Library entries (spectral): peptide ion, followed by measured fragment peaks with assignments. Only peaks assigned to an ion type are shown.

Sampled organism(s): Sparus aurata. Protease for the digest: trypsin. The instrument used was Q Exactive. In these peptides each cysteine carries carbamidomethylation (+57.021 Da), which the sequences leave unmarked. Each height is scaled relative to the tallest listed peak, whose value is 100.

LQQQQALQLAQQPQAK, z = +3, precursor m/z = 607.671
{129.102, 34} "y1-H2O"
{130.086, 13} "y1-NH3"
{147.112, 25} "y1"
{201.122, 10} "y2-NH3"
{214.154, 6} "a2"
{218.149, 19} "y2"
{225.122, 8} "b2-NH3"
{242.148, 31} "b2"
{297.154, 12} "int(PQA)"
{313.185, 13} "int(QAL)"
{328.160, 7} "int(QQA)"
{346.207, 6} "y3"
{370.207, 8} "b3"
{385.183, 8} "int(QQQ)"
{441.243, 9} "int(QQAL)"
{443.259, 100} "y4"
{498.264, 9} "b4"
{554.290, 16} "y5-NH3"
{571.317, 11} "y5"
{626.322, 19} "b5"
{679.347, 7} "b6-H2O"
{680.332, 14} "b6-NH3"
{682.344, 19} "y6-NH3"
{697.359, 45} "b6"
{699.372, 20} "y6"
{770.411, 53} "y7"
{793.419, 5} "b7-NH3"
{810.442, 13} "b7"
{883.495, 35} "y8"
{938.499, 11} "b8"
{994.528, 11} "y9-NH3"
{1011.551, 10} "y9"
Conf.: very strong

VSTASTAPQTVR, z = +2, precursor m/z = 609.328
{101.071, 19} "Imm-Q"
{159.111, 25} "a2"
{175.117, 24} "y1"
{187.106, 19} "b2"
{242.111, 17} "int(STA-H2O)"
{260.123, 8} "int(STA)"
{270.142, 40} "b3-H2O"
{341.179, 9} "b4-H2O"
{359.190, 13} "b4"
{375.231, 10} "y3"
{507.267, 17} "y10-H2O^2"
{600.341, 100} "y5"
{671.377, 43} "y6"
{772.424, 41} "y7"
{859.456, 72} "y8"
{930.491, 44} "y9"
{1031.532, 18} "y10"
Conf.: very strong

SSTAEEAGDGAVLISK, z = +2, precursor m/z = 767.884
{129.065, 15} "int(AG)"
{129.102, 47} "y1-H2O"
{130.086, 22} "y1-NH3"
{143.117, 31} "int(AV-CO)"
{145.097, 18} "int(TA-CO)"
{147.076, 9} "a2"
{147.112, 52} "y1"
{155.081, 12} "int(TA-H2O)"
{157.060, 14} "b2-H2O"
{171.112, 19} "int(AV)"
{173.091, 46} "int(TA)"
{175.071, 13} "b2"
{185.164, 10} "int(VL-CO)"
{201.086, 30} "int(AE)"
{213.159, 8} "int(VL)"
{216.133, 10} "y2-H2O"
{228.134, 12} "int(GAV)"
{231.096, 8} "int(EE-CO)"
{234.144, 94} "y2"
{241.081, 9} "int(EE-H2O)"
{258.107, 100} "b3-H2O"
{259.092, 19} "int(EE)"
{276.118, 23} "b3"
{284.123, 18} "int(TAE-H2O)"
{284.196, 13} "int(AVL)"
{302.133, 21} "int(TAE)"
{312.118, 9} "int(AEE-H2O)"
{329.144, 56} "b4-H2O"
{330.128, 23} "int(AEE)"
{341.217, 13} "int(GAVL)"
{347.155, 15} "b4"
{347.227, 45} "y3"
{431.176, 15} "int(TAEE)"
{458.186, 18} "b5-H2O"
{460.311, 56} "y4"
{476.196, 14} "b5"
{559.379, 19} "y5"
{587.228, 9} "b6-H2O"
{630.414, 8} "y6"
{671.839, 10} "y14-H2O^2"
{687.437, 40} "y7"
{802.466, 16} "y8"
{859.484, 100} "y9"
{930.521, 86} "y10"
{1041.547, 9} "y11-H2O"
{1059.563, 64} "y11"
{1170.584, 8} "y12-H2O"
{1188.606, 43} "y12"
{1259.643, 23} "y13"
Conf.: very strong

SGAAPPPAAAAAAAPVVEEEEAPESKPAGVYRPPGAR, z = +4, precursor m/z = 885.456
{259.092, 8} "int(EE)"
{266.149, 3} "int(APP)"
{285.155, 5} "int(AAAA)"
{287.134, 12} "b4"
{296.197, 7} "int(PVV)"
{311.170, 6} "int(PAAA)"
{337.186, 4} "int(AAPP)"
{356.191, 8} "a5"
{363.201, 7} "int(APPP)"
{366.176, 4} "b5-H2O"
{382.206, 6} "int(PAAAA)"
{384.186, 8} "b5"
{408.222, 4} "int(PPAAA)"
{425.238, 8} "int(PVVE)"
{434.238, 7} "int(PPPAA)"
{453.244, 5} "a6"
{479.259, 4} "int(PPAAAA)"
{481.239, 4} "b6"
{497.282, 7} "y5"
{505.275, 7} "int(PPPAAA)"
{527.954, 14} "y15^3"
{551.632, 8} "y16^3"
{554.282, 5} "int(PVVEE)"
{570.816, 9} "y11^2"
{634.864, 3} "y12^2"
{678.379, 10} "y13^2"
{683.323, 4} "int(PVVEEE)"
{723.688, 3} "y20^3"
{742.902, 4} "y14^2"
{756.711, 5} "y21^3"
{782.915, 6} "y15-NH3^2"
{791.426, 100} "y15^2"
{822.085, 12} "y23^3"
{826.944, 29} "y16^2"
{827.445, 32} "y16^2 13C"
{882.461, 4} "y17-H2O^2"
{882.960, 4} "y17-NH3^2"
{891.464, 20} "y17^2"
{947.479, 3} "y18-NH3^2"
{955.986, 20} "y18^2"
{1020.511, 24} "y19^2"
{1052.540, 32} "y32^3"
{1075.553, 9} "b14"
{1076.025, 3} "y20-H2O^2"
{1084.890, 15} "y33^3"
{1085.029, 20} "y20^2"
{1134.562, 10} "y21^2"
{1184.097, 3} "y22^2"
{1184.597, 5} "y22^2 13C"
{1224.110, 3} "y23-NH3^2"
{1232.625, 27} "y23^2"
{1233.125, 47} "y23^2 13C"
{1268.142, 9} "y24^2"
{1303.664, 7} "y25^2"
{1339.179, 6} "y26^2"
{1339.681, 12} "y26^2 13C"
{1374.695, 8} "y27^2"
{1410.223, 4} "y28^2"
{1529.779, 5} "y31^2"
{1530.279, 11} "y31^2 13C"
Conf.: very strong